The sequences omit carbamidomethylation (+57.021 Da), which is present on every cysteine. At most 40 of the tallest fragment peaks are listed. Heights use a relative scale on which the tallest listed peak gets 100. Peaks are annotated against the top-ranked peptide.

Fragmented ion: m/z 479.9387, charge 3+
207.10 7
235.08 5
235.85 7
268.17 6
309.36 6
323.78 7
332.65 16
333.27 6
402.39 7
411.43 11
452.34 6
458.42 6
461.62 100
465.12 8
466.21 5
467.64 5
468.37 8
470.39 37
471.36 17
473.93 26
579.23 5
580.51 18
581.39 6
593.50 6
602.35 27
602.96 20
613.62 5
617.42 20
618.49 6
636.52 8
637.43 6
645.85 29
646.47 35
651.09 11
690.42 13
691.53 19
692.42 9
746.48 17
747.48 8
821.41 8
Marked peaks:
mz,ion
470.39,y4
646.47,b11++
602.35,y10++
473.93,precursor-H2O+++
617.42,y5
746.48,y6
411.43,b7++
821.41,b7
747.48,y6 M+1
235.85,y4++
207.10,a2
618.49,y5 M+1
593.50,y10-H2O++
452.34,y4-H2O
309.36,y5++
235.08,b2
579.23,b5
Possible peptides:
- SFDKTIEFPILK (confidence 0.99)
Monoisotopic mass: 1436.7915 Da
Precursor error: +1.9 ppm
Matched intensity: 41%
Backbone bonds with an ion: 6 of 11
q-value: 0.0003

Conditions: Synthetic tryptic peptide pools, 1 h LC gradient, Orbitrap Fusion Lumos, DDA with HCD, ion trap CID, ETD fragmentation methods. The sample: run type: standard; material: synthetic tryptic peptide pool. The method of fragmentation was CID. Fragment tolerance: 0.5 m/z. The peptides are synthetic standards.